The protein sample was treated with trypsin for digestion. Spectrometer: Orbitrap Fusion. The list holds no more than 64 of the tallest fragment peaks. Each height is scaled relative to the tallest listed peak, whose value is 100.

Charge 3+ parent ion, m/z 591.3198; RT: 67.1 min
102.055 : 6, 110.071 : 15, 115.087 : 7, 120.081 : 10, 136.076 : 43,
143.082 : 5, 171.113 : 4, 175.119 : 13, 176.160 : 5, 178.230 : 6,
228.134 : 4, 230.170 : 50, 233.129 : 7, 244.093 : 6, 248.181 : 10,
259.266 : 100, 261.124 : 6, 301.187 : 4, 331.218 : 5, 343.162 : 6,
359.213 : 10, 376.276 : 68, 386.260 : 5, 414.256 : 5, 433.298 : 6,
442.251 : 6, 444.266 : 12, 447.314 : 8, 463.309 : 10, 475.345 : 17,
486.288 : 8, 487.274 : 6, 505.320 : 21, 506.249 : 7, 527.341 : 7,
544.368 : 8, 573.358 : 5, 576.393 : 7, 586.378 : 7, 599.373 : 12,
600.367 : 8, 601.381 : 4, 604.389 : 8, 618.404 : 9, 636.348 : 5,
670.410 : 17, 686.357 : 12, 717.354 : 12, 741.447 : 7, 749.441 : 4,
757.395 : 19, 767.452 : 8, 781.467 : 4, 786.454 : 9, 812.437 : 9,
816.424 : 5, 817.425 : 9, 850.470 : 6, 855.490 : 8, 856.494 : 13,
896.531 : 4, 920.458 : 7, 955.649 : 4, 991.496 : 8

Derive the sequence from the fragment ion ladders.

Charge 3+ and m/z 591.3198 put the neutral mass of the precursor at 1770.938 Da.

y ladder, starting at 19.018 for water plus a proton, read from the C-terminus:
y1 376.276: +357.258 = K(+229.16)
y2 505.320: +129.044 = E
y3 618.404: +113.084 = L/I
y4 781.467: +163.063 = Y
Final y -> MH+: 990.48 = an unassigned stretch

The b ladder begins at 1.007 (a proton) and is read from the N-terminus:
b1 331.218: +330.211 = T with the terminal +229.16
b? 686.357: +355.139 = an unassigned stretch
b? 757.395: +71.038 = A
b? 920.458: +163.063 = Y
b? 991.496: +71.038 = A

Together the steps give [TMT6plex]-T[gap 355.139]AYAYLEK[TMT6plex], with each open stretch written as its mass. Each L may be isoleucine.

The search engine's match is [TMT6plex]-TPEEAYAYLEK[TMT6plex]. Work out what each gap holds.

- PEE: calculated 355.138, observed 355.139
Total: 1770.945 Da calculated, 1770.938 Da from the precursor.

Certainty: high, 99%
Marked peaks: {"E immonium": 102.06, "Y immonium": 136.08, "intact tag": 230.17, "b1": 331.22, "y1": 376.28, "y2": 505.32, "y3-NH3": 601.38, "y3": 618.40, "b4": 686.36, "b5": 757.40, "y4": 781.47, "b6": 920.46, "b7": 991.50}
Probable second peptide in the scan: [TMT6plex]-QAGIAANVVAEINDR/3 at m/z 590.66, with y1 175.12, b3 486.29, b4 599.37, b5 670.41, y6 717.35, b6 741.45, y7 816.42, b7 855.49